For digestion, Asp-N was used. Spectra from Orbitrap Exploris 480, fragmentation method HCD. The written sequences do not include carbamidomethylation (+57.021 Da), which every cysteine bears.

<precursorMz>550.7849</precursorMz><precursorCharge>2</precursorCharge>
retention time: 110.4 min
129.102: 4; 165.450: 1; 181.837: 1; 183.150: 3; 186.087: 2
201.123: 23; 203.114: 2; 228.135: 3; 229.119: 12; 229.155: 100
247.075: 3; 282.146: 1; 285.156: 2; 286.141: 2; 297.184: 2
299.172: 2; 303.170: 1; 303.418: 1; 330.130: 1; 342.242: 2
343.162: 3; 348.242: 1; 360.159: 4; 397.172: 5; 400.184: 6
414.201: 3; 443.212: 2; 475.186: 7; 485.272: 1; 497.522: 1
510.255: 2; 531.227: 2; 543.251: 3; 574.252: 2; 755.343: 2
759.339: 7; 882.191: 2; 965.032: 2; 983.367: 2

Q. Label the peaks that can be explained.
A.
* 186.087 = internal-QG
* 201.123 = a(2)
* 228.135 = internal-VQ
* 229.119 = b(2)
* 229.155 = y(2)
* 247.075 = internal-MD
* 285.156 = internal-VQG
* 299.172 = internal-QGL
* 342.242 = y(3)
* 343.162 = internal-DVQ
* 360.159 = b(3)
* 400.184 = internal-DVQG
* 475.186 = b(4)
* 574.252 = b(5)
* 759.339 = b(7)

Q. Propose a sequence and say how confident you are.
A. DLMDVQGLPI
How sure: 0.99

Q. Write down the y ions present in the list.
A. y2 and y3.

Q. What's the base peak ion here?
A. The peak at m/z 229.155 is y(2): the last 2 residues (PI), charge 1+.